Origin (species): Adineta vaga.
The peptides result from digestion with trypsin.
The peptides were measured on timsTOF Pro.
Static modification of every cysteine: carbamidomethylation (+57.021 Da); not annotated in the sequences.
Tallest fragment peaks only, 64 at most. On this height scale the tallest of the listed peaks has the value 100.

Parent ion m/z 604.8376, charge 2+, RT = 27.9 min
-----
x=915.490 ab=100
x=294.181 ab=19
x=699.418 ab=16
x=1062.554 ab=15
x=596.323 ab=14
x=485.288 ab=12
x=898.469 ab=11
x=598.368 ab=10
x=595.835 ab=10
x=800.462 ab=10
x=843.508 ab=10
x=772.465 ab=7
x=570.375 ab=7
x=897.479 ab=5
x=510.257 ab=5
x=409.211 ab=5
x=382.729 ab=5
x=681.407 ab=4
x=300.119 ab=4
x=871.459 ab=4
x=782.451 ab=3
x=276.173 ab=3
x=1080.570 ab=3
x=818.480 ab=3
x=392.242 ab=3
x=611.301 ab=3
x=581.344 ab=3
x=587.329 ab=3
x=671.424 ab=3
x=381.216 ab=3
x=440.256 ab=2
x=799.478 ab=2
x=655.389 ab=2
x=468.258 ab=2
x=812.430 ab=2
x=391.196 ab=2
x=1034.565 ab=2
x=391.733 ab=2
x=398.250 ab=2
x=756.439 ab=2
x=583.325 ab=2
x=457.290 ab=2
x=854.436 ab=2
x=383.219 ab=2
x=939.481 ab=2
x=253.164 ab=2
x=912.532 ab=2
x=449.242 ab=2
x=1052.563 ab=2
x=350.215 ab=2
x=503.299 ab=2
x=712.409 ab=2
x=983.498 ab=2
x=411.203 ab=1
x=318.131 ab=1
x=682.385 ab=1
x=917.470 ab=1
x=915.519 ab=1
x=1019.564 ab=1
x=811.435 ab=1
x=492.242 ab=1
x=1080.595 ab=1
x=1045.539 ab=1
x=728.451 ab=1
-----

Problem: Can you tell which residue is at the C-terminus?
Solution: The residue is lysine (K).

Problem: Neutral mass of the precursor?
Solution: Using (m/z − 1.00728) × 2, the mass is 1207.661 Da.

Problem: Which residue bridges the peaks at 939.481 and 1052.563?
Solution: Delta = 113.082; match: leucine or isoleucine (L/I) (residue mass 113.084).

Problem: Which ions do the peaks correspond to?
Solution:
253.16 b2-NH3
276.17 y2-H2O
294.18 y2
300.12 int. TTD-H2O
318.13 int. TTD
350.22 b6(2+)
391.20 y3-H2O
391.73 b7-H2O(2+)
398.25 b3
409.21 y3
449.24 b8-H2O(2+)
457.29 a4
468.26 b4-NH3
485.29 b4
492.24 y4-H2O
510.26 y4
570.38 a5
581.34 b5-NH3
595.84 parent-H2O(2+)
596.32 parent-NH3(2+)
598.37 b5
611.30 y5
671.42 a6
681.41 b6-H2O
682.39 b6-NH3
699.42 b6
772.47 a7
782.45 b7-H2O
800.46 b7
897.48 b8-H2O
898.47 b8-NH3
915.49 b8
939.48 y8
1034.57 y9-H2O
1045.54 b9-NH3
1052.56 y9
1062.55 b9

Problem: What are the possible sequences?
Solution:
* RLQSLTTDFK: near certain, 99%

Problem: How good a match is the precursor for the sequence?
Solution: From the calculated m/z, 604.8353, an error of +3.8 ppm follows.